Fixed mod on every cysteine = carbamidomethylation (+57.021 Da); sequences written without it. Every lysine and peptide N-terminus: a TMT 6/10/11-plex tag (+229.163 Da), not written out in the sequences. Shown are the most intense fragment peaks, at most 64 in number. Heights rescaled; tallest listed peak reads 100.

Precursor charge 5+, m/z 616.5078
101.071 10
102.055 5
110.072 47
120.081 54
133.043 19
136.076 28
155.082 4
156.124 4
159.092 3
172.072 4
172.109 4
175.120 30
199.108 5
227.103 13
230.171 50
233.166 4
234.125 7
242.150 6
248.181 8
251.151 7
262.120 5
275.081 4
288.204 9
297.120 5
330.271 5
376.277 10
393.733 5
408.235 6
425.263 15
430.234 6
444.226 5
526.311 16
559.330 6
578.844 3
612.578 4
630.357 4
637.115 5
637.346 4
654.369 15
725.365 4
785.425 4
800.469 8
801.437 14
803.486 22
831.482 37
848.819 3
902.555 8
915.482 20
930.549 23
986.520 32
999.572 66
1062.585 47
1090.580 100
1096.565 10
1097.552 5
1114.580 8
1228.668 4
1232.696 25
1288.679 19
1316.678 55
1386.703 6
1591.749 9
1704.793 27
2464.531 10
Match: NRPPHVCPECGGNFLQANFQTHLR
Chance of being right: 99%
Share of listed intensity explained: 75%
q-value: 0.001
Stretches of unproven order: N1-H5, P8-E9, C10-N13, F14-L15
Assigned peaks: imm(Q) 101.071; imm(E) 102.055; imm(H) 110.072; imm(F) 120.081; imm(C(cam)) 133.043; internal GN 172.072; y1 175.120; internal PE-CO 199.108; internal PE 227.103; whole tag 230.171; internal NF-CO 234.125; b2-NH3++ 242.150; internal HL 251.151; internal NF 262.120; internal CGG 275.081; y2 288.204; y3-NH3 408.235; y3 425.263; y4 526.311; y5-NH3 637.346; y5 654.369; y6 801.437; a5 803.486; b5 831.482; a6 902.555; y7 915.482; b6 930.549; y8 986.520; a7 1062.585; b7 1090.580; y9-H2O 1096.565; y9-NH3 1097.552; y9 1114.580; a9 1288.679; b9 1316.678; b13 1704.793

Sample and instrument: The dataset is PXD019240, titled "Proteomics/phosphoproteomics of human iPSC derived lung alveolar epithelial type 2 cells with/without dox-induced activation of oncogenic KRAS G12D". Organism of origin: Homo sapiens. Sample details: strain: iPSC line with NKX2-1 GFP and SFTPC tdTomato reporters; material: iPSC-derived alveolar epithelial type 2 cells; genotype: doxycycline-inducible KRAS G12D in AAVS1; extract: whole proteome; tmt mix: doxycycline vs vehicle. Cleaved with trypsin. Measured on Q Exactive HF-X. Fragment m/z values are singly charged equivalents where a charge could be assigned, and as recorded otherwise.